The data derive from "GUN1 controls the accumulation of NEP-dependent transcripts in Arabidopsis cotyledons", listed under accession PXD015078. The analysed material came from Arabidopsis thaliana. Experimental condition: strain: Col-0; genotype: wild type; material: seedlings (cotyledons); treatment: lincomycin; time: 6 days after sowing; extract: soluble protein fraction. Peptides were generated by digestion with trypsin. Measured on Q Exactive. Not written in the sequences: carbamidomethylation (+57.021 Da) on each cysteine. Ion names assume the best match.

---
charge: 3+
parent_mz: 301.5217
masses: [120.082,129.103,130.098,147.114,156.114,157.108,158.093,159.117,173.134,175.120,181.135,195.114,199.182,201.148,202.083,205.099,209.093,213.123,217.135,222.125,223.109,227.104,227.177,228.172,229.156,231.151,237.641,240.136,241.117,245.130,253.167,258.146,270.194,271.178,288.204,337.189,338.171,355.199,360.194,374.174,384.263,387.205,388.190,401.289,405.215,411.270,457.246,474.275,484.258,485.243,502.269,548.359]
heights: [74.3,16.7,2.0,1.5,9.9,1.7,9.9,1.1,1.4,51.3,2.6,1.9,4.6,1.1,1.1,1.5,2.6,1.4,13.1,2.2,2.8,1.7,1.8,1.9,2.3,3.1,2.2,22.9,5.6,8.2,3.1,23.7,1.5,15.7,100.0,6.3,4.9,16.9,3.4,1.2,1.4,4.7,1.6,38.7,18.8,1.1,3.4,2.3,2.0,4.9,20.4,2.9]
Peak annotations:
175.120 → y1 +R
288.204 → y2 +L
401.289 → y3 +I
201.148 → y3²⁺
548.359 → y4 +F
258.146 → b2 +KE
355.199 → b3 +P
502.269 → b4 +F
157.108 → y1-H2O
158.093 → y1-NH3
270.194 → y2-H2O
271.178 → y2-NH3
384.263 → y3-NH3
240.136 → b2-H2O
241.117 → b2-NH3
337.189 → b3-H2O
338.171 → b3-NH3
484.258 → b4-H2O
485.243 → b4-NH3
474.275 → a4
199.182 → IL-CO internal
209.093 → EP-H2O internal
217.135 → PF-CO internal
227.104 → EP internal
227.177 → IL internal
245.130 → PF internal
374.174 → EPF internal
120.082 → immonium F
Call: KEPFILR (confident)
Modifications: none
Formula: C43H71N11O10
Monoisotopic mass: 901.5385 Da
Error: +5.2 ppm
Cleavages seen: 5 of 6
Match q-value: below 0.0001
Protein: Glutathione S-transferase F6 (GSTF6, P42760)